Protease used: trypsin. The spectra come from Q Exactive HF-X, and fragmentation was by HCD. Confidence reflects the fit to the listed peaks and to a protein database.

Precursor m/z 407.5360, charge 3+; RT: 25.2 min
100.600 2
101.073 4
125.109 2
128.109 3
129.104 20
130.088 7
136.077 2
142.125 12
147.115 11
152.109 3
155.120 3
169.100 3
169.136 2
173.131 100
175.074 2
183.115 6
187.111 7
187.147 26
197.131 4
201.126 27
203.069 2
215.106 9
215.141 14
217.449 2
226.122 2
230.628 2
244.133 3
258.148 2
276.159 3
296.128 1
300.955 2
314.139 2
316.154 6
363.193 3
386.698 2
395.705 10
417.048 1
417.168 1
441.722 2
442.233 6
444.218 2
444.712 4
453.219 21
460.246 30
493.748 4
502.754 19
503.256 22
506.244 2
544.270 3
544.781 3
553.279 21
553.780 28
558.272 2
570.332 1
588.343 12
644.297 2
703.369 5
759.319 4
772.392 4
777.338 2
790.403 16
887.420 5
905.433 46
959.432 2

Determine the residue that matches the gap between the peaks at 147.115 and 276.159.
It works out to 129.044, which fits glutamate (E) (residue mass 129.043).

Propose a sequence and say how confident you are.
- TDVSDAEQVEK: 0.90

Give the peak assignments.
| m/z | ion |
|---|---|
| 101.073 | Imm-Q |
| 129.104 | y1-H2O |
| 130.088 | y1-NH3 |
| 147.115 | y1 |
| 258.148 | y2-H2O |
| 276.159 | y2 |
| 316.154 | b3 |
| 417.168 | internal DVSD |
| 444.218 | y8-H2O^2 |
| 453.219 | y8^2 |
| 493.748 | y9-H2O^2 |
| 502.754 | y9^2 |
| 503.256 | y9^2 iso1 |
| 703.369 | y6 |
| 887.420 | y8-H2O |
| 905.433 | y8 |

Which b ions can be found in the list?
b3.